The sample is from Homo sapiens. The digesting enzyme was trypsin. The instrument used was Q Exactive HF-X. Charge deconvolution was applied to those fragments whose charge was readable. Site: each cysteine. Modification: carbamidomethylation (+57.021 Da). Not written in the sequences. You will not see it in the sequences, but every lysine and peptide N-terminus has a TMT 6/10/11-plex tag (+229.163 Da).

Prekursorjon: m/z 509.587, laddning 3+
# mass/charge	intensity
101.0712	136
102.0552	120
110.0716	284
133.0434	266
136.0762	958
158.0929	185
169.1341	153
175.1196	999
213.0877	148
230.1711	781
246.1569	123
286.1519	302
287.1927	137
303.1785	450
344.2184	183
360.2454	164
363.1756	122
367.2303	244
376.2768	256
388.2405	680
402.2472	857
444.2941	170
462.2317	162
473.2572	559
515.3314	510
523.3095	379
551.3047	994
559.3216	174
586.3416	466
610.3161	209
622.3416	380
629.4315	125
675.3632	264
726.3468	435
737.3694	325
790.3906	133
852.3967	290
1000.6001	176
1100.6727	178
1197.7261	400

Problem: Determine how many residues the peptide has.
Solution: Its length is 11 residues.

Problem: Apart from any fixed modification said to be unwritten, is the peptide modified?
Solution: No reportable modification.

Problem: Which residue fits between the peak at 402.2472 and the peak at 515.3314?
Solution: The spacing comes out at 113.0842. That corresponds to leucine or isoleucine (L/I), residue mass 113.0841.

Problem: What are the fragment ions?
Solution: 175.1196 (y1 +R), 303.1785 (y2 +Q), 402.2472 (y3 +V), 515.3314 (y4 +L), 675.3632 (y5 +C), 790.3906 (y6 +D), 287.1927 (b1 +G), 388.2405 (b2 +T), 551.3047 (b3 +Y), 622.3416 (b4 +A), 737.3694 (b5 +D), 852.3967 (b6 +D), 158.0929 (y1-NH3), 286.1519 (y2-NH3), 360.2454 (a2), 523.3095 (a3), 101.0712 (imm. Q), 133.0434 (imm. C(cam)), 136.0762 (imm. Y), 230.1711 (cleaved tag)

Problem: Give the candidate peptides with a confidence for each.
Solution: GTYADDCLVQR
Conf.: 99%

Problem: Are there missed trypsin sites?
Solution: None were missed.

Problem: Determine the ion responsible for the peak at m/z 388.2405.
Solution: m/z 388.2405: b2, the first 2 residues (GT), charge 1+.

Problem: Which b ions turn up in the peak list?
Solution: b1, b2, b3, b4, b5 and b6.